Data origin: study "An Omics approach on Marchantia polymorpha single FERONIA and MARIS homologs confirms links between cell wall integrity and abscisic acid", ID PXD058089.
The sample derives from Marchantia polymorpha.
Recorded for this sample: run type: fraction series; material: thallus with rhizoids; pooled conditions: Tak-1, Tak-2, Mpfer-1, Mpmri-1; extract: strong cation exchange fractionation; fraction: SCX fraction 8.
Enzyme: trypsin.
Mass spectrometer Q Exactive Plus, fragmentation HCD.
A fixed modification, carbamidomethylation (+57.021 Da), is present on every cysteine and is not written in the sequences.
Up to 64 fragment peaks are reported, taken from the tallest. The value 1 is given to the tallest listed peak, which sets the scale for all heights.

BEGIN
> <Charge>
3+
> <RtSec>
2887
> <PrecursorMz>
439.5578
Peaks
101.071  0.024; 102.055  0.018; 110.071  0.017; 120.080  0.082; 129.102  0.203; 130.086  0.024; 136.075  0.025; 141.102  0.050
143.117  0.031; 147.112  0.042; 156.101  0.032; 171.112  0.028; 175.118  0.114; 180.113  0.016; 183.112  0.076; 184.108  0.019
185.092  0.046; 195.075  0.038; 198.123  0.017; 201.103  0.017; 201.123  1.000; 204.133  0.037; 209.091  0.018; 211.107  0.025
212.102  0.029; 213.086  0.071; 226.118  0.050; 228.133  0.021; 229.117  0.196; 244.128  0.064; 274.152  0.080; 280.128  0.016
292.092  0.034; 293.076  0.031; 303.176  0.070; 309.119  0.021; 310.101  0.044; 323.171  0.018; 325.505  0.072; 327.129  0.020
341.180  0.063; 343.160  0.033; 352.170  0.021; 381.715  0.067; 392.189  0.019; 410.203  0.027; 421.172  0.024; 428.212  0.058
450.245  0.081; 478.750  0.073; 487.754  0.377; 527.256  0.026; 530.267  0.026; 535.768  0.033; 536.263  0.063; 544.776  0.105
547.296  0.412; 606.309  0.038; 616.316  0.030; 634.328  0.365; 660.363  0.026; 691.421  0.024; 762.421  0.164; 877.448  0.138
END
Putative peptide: DLNPDKSPFQR
Probability correct: 99%
Mods: none
Molecular formula: C57H89N17O19
Backbone bonds with an ion: 9 of 10
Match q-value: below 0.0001
Measured neutral mass: 1315.652 Da
Marked peaks: 175.12 -> y1, 303.18 -> y2, 450.25 -> y3, 547.30 -> y4, 274.15 -> y4(2+), 634.33 -> y5, 762.42 -> y6, 381.72 -> y6(2+), 877.45 -> y7, 487.75 -> y8(2+), 325.51 -> y8(3+), 544.78 -> y9(2+), 229.12 -> b2, 343.16 -> b3, 530.27 -> y4-NH3, 616.32 -> y5-H2O, 478.75 -> y8-H2O(2+), 535.77 -> y9-H2O(2+), 536.26 -> y9-NH3(2+), 211.11 -> b2-H2O, 201.12 -> a2, 184.11 -> NP-CO internal, 185.09 -> SP internal, 212.10 -> NP internal, 213.09 -> PD internal, 228.13 -> LN internal, 244.13 -> DK internal, 327.13 -> NPD internal, 341.18 -> PDK internal, 428.21 -> PDKS internal, 101.07 -> immonium Q, 120.08 -> immonium F